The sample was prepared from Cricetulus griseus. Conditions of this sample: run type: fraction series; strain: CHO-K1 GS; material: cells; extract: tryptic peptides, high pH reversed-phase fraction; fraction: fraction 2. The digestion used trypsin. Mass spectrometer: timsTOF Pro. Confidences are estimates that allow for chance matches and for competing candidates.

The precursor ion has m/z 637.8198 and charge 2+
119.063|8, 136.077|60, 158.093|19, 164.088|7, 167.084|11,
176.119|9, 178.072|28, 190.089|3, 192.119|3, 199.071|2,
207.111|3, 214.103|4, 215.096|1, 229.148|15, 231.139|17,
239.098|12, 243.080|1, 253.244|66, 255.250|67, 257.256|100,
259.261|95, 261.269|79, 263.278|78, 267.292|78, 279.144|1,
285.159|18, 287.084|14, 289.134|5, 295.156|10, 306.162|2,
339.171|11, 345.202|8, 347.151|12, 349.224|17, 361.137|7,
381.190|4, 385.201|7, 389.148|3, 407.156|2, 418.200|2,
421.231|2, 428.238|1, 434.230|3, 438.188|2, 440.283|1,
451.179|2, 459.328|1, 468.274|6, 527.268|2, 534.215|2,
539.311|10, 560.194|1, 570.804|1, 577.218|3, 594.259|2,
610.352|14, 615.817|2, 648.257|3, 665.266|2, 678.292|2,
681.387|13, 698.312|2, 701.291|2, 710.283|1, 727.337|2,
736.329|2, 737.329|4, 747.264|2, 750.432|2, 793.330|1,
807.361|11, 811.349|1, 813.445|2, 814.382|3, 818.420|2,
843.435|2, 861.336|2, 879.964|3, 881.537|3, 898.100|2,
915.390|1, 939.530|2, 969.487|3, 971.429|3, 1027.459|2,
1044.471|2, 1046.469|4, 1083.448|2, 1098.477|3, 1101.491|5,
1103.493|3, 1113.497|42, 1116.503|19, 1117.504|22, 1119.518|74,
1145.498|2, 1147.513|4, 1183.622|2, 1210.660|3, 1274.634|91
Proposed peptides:
1) (+304.21)-YAAAC(+57.02)QMR	high
Chemical formula: C47[13C]7H88N14[15N]2O15S2
Theoretical neutral mass: 1273.6232 Da
Error: +1.4 ppm
Intensity explained: 19%
Bond coverage: 5 of 7
Measured neutral mass: 1273.625 Da
Order not shown by the fragments: C5-Q6, M7-R8
Ions assigned:
136.077	imm. Y
158.093	y1-NH3+
289.134	y2-NH3+
306.162	y2+
440.283	a1+
468.274	b1+
539.311	b2+
577.218	y4-NH3+
594.259	y4+
610.352	b3+
648.257	y5-NH3+
681.387	b4+
736.329	y6+
807.361	y7+
969.487	b6+
1274.634	precursor+